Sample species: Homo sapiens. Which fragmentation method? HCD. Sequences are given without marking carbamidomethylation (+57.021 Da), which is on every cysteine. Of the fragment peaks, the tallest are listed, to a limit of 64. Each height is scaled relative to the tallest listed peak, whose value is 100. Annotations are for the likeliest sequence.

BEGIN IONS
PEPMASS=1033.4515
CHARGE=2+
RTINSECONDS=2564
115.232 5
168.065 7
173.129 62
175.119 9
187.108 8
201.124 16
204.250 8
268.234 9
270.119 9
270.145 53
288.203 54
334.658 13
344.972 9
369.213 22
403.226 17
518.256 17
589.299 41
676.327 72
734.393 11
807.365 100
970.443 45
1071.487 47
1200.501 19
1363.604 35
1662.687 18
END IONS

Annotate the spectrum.
807.365 -> y7; 676.327 -> y6; 173.129 -> a2; 288.203 -> y2; 270.145 -> b3-18; 1071.487 -> y9; 970.443 -> y8; 589.299 -> y5; 1363.604 -> y11; 369.213 -> b4-18; 1200.501 -> y10; 1662.687 -> y14-17; 518.256 -> y4; 403.226 -> y3; 201.124 -> b2; 175.119 -> y1; 187.108 -> int(SV)

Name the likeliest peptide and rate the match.
* SISVNSDYETYMSADDLR	99%

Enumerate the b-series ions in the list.
b2.

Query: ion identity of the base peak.
The ion observed at m/z 807.365 is y7. It represents the last 7 residues (MSADDLR), charge 1+.

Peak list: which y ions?
y1, y2, y3, y4, y5, y6, y7, y8, y9, y10 and y11.

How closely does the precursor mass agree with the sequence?
Taking 1033.4546 as the calculated m/z, the error equals -3.0 ppm.